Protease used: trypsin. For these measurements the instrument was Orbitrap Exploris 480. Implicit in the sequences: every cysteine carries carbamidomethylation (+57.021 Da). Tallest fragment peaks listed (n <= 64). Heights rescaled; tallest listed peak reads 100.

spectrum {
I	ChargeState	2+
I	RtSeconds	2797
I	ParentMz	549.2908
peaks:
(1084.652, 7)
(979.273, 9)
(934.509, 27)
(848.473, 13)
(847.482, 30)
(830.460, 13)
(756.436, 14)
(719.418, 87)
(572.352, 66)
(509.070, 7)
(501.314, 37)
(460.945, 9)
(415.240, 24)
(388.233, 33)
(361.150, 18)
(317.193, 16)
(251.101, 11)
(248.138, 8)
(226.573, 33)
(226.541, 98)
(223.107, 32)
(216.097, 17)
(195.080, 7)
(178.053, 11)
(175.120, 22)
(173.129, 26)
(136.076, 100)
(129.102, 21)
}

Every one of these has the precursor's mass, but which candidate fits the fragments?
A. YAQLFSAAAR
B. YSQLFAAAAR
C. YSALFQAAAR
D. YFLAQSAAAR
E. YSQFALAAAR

It is E, YSQFALAAAR. Matches (b and y ions) = 4 for A, 7 for B, 6 for C, 4 for D and 9 for E.

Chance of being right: 99%
Fragment matches:
| m/z | ion |
|---|---|
| 136.076 | imm. Y |
| 719.418 | y7 |
| 572.352 | y6 |
| 501.314 | y5 |
| 388.233 | y4 |
| 223.107 | a2 |
| 847.482 | y8 |
| 934.509 | y9 |
| 175.120 | y1 |
| 361.150 | b3-H2O |
| 216.097 | int SQ |
| 317.193 | y3 |
| 830.460 | y8-NH3 |
| 251.101 | b2 |